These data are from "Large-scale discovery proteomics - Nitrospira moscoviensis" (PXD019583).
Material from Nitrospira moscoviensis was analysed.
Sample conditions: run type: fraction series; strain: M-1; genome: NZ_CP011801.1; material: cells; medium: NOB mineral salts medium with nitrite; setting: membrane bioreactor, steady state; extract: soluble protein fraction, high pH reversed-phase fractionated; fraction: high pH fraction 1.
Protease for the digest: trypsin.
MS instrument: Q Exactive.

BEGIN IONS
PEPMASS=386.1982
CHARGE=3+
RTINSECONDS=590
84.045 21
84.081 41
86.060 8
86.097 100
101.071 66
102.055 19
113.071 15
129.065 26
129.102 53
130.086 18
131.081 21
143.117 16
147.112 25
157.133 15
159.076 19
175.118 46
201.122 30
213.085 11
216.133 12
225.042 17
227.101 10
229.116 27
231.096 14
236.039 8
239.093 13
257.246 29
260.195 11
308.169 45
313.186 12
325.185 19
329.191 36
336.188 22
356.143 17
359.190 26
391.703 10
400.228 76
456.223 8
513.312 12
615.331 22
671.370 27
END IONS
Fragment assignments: 101.071 = a2 | 129.102 = y1-H2O | 84.081 = imm K-NH3 | 671.370 = y6 | 129.065 = b2 | 359.190 = y3 | 147.112 = y1 | 336.188 = y6²⁺ | 84.045 = imm E-H2O | 102.055 = imm E | 130.086 = y1-NH3 | 356.143 = internal EEP | 313.186 = internal PSK | 391.703 = y7-H2O²⁺ | 456.223 = y8-H2O²⁺
Ranked matches:
#1 GAVEEPSKPDK, 0.90
PTMs: none
Chemical formula: C49H81N13O19
Calculated mass: 1155.5772 Da
Intensity explained: 38%
Protein match: Translation initiation factor IF-2 (infB, A0A0K2GJQ7)
Protein's organism: Nitrospira moscoviensis
Precursor neutral mass: 1155.573 Da
Order not shown by the fragments: G1-A2, V3-E5, P6-K8, P9-D10